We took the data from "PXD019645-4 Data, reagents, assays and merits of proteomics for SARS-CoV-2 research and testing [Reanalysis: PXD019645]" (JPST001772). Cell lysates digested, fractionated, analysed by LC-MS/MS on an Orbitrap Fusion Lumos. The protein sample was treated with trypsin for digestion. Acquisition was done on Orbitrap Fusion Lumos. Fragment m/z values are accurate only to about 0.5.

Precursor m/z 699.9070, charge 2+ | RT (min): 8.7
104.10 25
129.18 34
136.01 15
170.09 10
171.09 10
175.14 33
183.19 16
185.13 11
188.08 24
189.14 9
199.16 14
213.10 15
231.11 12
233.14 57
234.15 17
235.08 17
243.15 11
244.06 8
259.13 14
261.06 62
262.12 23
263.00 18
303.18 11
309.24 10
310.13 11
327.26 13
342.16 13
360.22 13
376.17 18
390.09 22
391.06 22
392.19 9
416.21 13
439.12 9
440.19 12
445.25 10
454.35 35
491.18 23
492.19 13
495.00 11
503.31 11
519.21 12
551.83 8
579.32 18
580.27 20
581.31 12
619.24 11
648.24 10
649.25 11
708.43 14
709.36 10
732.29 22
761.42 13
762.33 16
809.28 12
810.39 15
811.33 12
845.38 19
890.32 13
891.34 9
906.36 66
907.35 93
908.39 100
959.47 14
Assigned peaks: 175.14 (y1); 376.17 (y3); 491.18 (y4); 619.24 (y5); 732.29 (y6); 845.38 (y7); 959.47 (y8); 327.26 (b3); 440.19 (b4); 309.24 (b3-H2O); 310.13 (b3-NH3)
Peptide candidates:
1) KVVLNILQDSNR | near certain, 99%
PTMs: none
Molecular formula: C60H107N19O19
Precursor error: +0.3 ppm
Residues the ladder does not order: K1-V3, S10-N11